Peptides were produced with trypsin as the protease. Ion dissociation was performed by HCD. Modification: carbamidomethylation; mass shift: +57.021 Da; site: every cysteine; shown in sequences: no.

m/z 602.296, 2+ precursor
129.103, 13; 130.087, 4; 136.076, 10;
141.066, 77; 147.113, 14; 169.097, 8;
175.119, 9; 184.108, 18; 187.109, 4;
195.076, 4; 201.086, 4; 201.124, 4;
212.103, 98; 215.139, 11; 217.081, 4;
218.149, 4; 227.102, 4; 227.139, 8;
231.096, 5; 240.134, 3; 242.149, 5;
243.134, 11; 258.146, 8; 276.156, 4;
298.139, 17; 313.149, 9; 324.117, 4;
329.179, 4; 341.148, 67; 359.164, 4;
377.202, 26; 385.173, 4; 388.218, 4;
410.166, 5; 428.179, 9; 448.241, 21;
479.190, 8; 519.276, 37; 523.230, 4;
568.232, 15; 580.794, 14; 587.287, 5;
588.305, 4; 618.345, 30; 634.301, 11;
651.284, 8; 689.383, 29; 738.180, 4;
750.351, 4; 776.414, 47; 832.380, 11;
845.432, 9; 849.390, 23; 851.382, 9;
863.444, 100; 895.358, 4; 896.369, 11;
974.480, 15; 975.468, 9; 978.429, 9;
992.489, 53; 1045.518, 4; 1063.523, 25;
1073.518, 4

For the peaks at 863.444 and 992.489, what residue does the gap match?
Taking the difference yields 129.045, in agreement with glutamate (E), residue mass 129.043.

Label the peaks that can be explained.
y1-H2O+ at 129.103, y1-NH3+ at 130.087, b1+ at 141.066, y1+ at 147.113, a2+ at 184.108, int(AE) at 201.086, b2+ at 212.103, int(ES) at 217.081, int(TE) at 231.096, int(AVA) at 242.149, y2-H2O+ at 258.146, y2+ at 276.156, a3+ at 313.149, int(SAVA) at 329.179, b3+ at 341.148, y3+ at 377.202, b4-H2O+ at 410.166, b4+ at 428.179, y4+ at 448.241, y5+ at 519.276, b6-H2O+ at 568.232, y6+ at 618.345, y7+ at 689.383, y8+ at 776.414, y9-H2O+ at 845.432, y9+ at 863.444, y10-H2O+ at 974.480, y10-NH3+ at 975.468, y10+ at 992.489, y11-H2O+ at 1045.518, y11+ at 1063.523

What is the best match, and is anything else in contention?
{"(+43.01)-PAESSAVAATEK": "confident"}

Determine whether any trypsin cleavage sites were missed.
Missed cleavages: none.